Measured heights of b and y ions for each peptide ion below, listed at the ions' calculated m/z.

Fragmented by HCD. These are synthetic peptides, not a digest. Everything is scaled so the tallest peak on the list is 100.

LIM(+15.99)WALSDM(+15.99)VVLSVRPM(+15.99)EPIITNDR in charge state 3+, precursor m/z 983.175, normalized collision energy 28
175.12	36	y1
227.18	20	b2
374.21	100	b3
601.30	12	y10^2+
631.33	31	b5
679.35	17	y11^2+
744.41	16	b6
772.40	37	y13^2+
878.47	17	y15^2+
928.01	16	y16^2+
957.50	10	y8
1059.04	20	y18^2+
1102.56	60	y19^2+
1159.10	46	y20^2+
1194.62	29	y21^2+
1287.66	25	y22^2+

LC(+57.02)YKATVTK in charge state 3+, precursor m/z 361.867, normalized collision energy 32
147.11	100	y1
248.16	82	y2
274.12	13	b2
283.14	5	b4^2+
324.21	5	y6^2+
347.23	16	y3
405.74	10	y7^2+
448.28	20	y4
485.75	13	y8^2+
519.31	52	y5
647.41	36	y6
810.47	6	y7
970.50	4	y8

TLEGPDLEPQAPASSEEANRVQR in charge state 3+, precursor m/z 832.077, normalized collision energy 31
175.12	5	y1
215.14	13	b2
344.18	3	b3
613.28	1	b6
672.34	8	y12^2+
707.86	7	y13^2+
726.37	1	b7
771.88	2	y14^2+
820.41	100	y15^2+
884.93	22	y16^2+
941.47	13	y17^2+
998.99	4	y18^2+
1047.51	16	y19^2+
1076.02	18	y20^2+
1080.52	1	b10
1140.55	9	y21^2+

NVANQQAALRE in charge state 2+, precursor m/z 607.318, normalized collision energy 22
148.06	2	y1
214.12	100	b2
285.16	32	b3
304.16	37	y2
399.20	11	b4
408.22	3	y7^2+
417.25	18	y3
465.24	5	y8^2+
488.28	23	y4
500.76	27	y9^2+
527.26	10	b5
533.79	30	b10^2+
550.30	9	y10^2+
559.32	27	y5
655.32	7	b6
687.38	21	y6
726.35	5	b7
797.39	3	b8
815.44	15	y7
910.47	5	b9
929.48	34	y8
1000.52	78	y9
1099.59	1	y10

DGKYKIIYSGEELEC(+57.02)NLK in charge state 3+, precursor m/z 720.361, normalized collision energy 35
147.11	67	y1
173.06	7	b2
260.20	33	y2
301.15	27	b3
332.16	3	y5^2+
353.20	15	b6^2+
374.24	41	y3
388.70	7	y6^2+
409.74	12	b7^2+
464.21	50	b4
491.27	5	b8^2+
534.27	98	y4
534.79	3	b9^2+
563.30	4	b10^2+
592.31	27	b5
627.82	8	b11^2+
663.31	100	y5
692.34	18	b12^2+
705.39	48	b6
748.89	3	b13^2+
776.40	74	y6
818.48	27	b7
848.43	3	y14^2+
905.44	46	y7
981.54	10	b8
1034.48	11	y8
1068.57	6	b9
1091.50	32	y9
1125.59	4	b10
1178.54	30	y10
1254.64	3	b11
1341.60	4	y11

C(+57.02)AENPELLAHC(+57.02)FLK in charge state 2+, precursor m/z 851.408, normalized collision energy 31
147.11	10	y1
232.08	66	b2
260.20	8	y2
361.12	68	b3
407.27	6	y3
475.16	26	b4
567.30	27	y4
614.33	25	y10^2+
671.35	10	y11^2+
701.26	3	b6
704.35	37	y5
735.87	7	y12^2+
775.39	35	y6
814.34	3	b7
888.48	35	y7
927.42	3	b8
1001.56	24	y8
1130.60	11	y9
1227.66	100	y10
1341.70	17	y11
1470.74	10	y12

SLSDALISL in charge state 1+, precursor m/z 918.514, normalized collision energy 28
132.10	1	y1
201.12	11	b2
219.13	6	y2
288.16	4	b3
332.22	3	y3
403.18	12	b4
445.30	3	y4
474.22	60	b5
516.34	1	y5
587.30	100	b6
700.39	26	b7
787.42	9	b8